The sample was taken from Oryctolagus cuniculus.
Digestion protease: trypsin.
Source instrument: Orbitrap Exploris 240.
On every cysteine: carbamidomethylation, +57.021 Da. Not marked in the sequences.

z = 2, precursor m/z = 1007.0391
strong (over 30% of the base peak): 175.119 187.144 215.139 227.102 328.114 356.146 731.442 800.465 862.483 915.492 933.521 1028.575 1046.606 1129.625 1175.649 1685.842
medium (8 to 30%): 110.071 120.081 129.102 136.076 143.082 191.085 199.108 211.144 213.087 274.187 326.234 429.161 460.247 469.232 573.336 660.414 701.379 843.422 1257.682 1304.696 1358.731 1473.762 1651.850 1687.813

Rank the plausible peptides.
TLLPDDTQTLDNLLGEVR (90%)

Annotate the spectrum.
175.119 y1; 274.187 y2; 573.336 y5; 800.465 y7; 915.492 y8; 1028.575 y9; 1129.625 y10; 1257.682 y11; 1358.731 y12; 1473.762 y13; 1685.842 y15; 843.422 y15++; 215.139 b2; 187.144 a2; 211.144 internal LP; 213.087 internal PD; 328.114 internal PDD; 429.161 internal PDDT

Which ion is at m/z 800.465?
m/z 800.465 is labelled y7, which refers to the last 7 residues (NLLGEVR), charge 1+.

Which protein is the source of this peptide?
Actin cross-linking family 7 (MACF1, A0A5F9DUI0), residues 6750 to 6767.